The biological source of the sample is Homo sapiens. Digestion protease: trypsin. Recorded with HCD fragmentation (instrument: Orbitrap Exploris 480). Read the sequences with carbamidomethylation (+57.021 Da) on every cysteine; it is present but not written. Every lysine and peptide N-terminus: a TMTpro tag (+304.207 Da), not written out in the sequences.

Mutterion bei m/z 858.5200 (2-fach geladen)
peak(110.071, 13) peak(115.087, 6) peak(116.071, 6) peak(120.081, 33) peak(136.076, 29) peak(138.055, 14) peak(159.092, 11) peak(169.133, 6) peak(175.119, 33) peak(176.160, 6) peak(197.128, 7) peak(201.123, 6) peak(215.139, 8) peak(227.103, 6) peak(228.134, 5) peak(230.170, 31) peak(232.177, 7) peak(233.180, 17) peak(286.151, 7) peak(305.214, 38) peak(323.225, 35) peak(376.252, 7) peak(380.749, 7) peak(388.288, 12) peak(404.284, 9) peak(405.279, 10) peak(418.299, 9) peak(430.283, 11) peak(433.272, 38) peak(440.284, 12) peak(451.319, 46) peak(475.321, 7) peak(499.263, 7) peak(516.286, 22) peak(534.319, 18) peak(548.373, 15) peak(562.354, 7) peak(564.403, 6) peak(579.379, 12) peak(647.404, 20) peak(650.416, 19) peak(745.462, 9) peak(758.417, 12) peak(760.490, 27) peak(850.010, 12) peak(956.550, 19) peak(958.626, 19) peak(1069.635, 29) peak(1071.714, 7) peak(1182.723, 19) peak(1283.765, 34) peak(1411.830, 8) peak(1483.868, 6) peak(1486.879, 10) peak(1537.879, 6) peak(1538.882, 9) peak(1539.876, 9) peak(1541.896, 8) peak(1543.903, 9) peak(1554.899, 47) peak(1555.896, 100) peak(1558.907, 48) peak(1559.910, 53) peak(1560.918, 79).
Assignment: QTIIVVLENVQR [near certain]
Mods: only the fixed ones; Chemical formula: C70[13C]7H135N19[15N]2O22; Calculated mass: 1715.0266 Da; Explained intensity: 31%; Cleavages seen: 8 of 11; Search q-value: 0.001; Protein: Apolipoprotein B-100 (APOB, P04114); Organism: Homo sapiens; Precursor neutral mass: 1715.025 Da
Peak identities: 175.119 [y1], 286.151 [y2-NH3], 305.214 [whole tag], 405.279 [a1], 433.272 [b1], 499.263 [y4-NH3], 516.286 [y4], 534.319 [b2], 647.404 [b3], 758.417 [y6], 760.490 [b4], 850.010 [prec-NH3^2], 956.550 [y8], 958.626 [b6], 1069.635 [y9], 1071.714 [b7], 1182.723 [y10], 1283.765 [y11]